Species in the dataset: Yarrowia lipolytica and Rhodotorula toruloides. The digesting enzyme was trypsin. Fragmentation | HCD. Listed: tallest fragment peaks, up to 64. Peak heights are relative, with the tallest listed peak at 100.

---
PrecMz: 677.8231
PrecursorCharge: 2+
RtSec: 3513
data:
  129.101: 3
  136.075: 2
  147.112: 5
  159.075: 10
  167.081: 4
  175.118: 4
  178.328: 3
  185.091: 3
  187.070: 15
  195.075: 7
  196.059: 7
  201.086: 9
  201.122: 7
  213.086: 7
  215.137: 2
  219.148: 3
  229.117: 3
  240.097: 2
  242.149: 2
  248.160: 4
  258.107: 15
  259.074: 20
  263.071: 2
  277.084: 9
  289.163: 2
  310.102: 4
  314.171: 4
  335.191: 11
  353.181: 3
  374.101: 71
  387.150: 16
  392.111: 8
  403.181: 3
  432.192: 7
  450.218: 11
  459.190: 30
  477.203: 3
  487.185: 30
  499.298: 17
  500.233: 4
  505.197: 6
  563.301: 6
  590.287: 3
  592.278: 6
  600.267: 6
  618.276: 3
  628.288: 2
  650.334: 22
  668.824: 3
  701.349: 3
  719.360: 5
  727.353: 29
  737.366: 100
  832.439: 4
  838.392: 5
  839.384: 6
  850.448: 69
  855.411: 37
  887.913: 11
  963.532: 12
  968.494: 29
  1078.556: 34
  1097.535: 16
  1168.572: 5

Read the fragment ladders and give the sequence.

The neutral mass calculated from the precursor m/z 677.8231 and charge 2+ is 1353.632 Da.

The y-ion series, read from the C-terminus, with a start of 19.018 (water plus a proton):
y1 147.112: +128.094 = K
y2 248.160: +101.048 = T
y3 335.191: +87.031 = S
y4 450.218: +115.027 = D
y5 563.301: +113.083 = L/I
y6 650.334: +87.033 = S
y7 737.366: +87.032 = S
y8 850.448: +113.082 = L/I
y9 963.532: +113.084 = L/I
y10 1078.556: +115.024 = D
Whole peptide (MH+) minus the last y ion: 276.08 = maybe E + M(+15.99); order not shown

We read the b series from the N-terminus, starting from a proton (1.007):
b2 277.084: +276.077 = maybe E + M(+15.99); order not shown
b3 392.111: +115.027 = D
b4 505.197: +113.086 = L/I
b5 618.276: +113.079 = L/I

What the steps support is [276.077 Da]DLLSSLDSTK; they leave the rest open. L = Leu or Ile.

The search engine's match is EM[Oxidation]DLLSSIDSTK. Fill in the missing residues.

The gap of 276.077 is EM[Oxidation], calculated 276.078.
Peptide mass: 1353.633 Da (calculated).

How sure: 99%
Assignments: {"129.101": "y1-H2O", "147.112": "y1", "201.122": "internal LS", "213.086": "b2-CH4SO", "229.117": "internal DL", "248.160": "y2", "259.074": "b2-H2O", "263.071": "internal M[Oxidation]D", "277.084": "b2", "335.191": "y3", "374.101": "b3-H2O", "392.111": "b3", "403.181": "internal SSID", "450.218": "y4", "477.203": "a4", "487.185": "b4-H2O", "505.197": "b4", "563.301": "y5", "590.287": "a5", "600.267": "b5-H2O", "618.276": "b5", "650.334": "y6", "719.360": "y7-H2O", "737.366": "y7", "832.439": "y8-H2O", "850.448": "y8", "963.532": "y9", "1078.556": "y10"}